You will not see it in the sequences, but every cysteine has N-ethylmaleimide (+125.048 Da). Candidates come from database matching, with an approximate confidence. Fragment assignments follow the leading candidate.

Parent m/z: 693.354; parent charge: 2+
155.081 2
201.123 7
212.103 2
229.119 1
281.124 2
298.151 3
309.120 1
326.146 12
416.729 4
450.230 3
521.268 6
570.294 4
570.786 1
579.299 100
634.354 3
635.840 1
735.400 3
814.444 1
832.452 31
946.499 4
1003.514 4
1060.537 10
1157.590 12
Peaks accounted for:
450.230 y4
521.268 y5
634.354 y6
735.400 y7
832.452 y8
416.729 y8++
946.499 y9
1003.514 y10
1060.537 y11
1157.590 y12
579.299 y12++
635.840 y13++
229.119 b2
814.444 y8-H2O
570.294 y12-H2O++
570.786 y12-NH3++
201.123 a2
155.081 internal PG
212.103 internal NP
326.146 internal PGGN
Matches:
* DLPGGNPTLASSTR - 99%
Modifications: none
Molecular formula: C57H96N18O22
Calculated monoisotopic mass: 1384.6947 Da
Backbone bonds with an ion: 10 of 13
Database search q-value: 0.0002

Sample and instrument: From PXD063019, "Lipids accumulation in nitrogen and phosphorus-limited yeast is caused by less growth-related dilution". Organisms in this study: Yarrowia lipolytica and Rhodotorula toruloides. Sample conditions: strain: IFO0880; material: cells; method: label-free data-dependent acquisition, Orbitrap Fusion Lumos. Cleavage enzyme: trypsin. Fragmentation | HCD.